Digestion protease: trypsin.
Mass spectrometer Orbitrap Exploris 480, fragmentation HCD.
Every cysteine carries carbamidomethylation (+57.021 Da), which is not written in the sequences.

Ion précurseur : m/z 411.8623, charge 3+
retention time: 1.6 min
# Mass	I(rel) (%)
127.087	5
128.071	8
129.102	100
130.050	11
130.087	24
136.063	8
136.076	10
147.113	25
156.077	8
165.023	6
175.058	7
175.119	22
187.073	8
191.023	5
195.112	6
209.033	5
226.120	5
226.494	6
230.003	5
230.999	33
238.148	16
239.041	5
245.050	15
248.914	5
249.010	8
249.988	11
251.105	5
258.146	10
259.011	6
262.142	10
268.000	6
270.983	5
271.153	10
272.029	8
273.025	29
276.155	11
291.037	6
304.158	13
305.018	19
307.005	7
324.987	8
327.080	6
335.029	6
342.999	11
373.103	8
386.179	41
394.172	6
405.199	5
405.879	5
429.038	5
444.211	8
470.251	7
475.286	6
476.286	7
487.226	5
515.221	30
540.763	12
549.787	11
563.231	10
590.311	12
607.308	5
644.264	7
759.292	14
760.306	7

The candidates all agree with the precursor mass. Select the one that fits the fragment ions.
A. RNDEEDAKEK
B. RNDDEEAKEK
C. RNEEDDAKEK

Select A (RNDEEDAKEK).

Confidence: 99%
Peak labels: y1-H2O = 129.102 | y1-NH3 = 130.087 | y1 = 147.113 | y4^2+ = 238.148 | y2-H2O = 258.146 | b2 = 271.153 | y2 = 276.155 | b3 = 386.179 | internal-EDAK = 444.211 | y4 = 475.286 | a4 = 487.226 | b4 = 515.221 | y5 = 590.311 | b5 = 644.264 | b6 = 759.292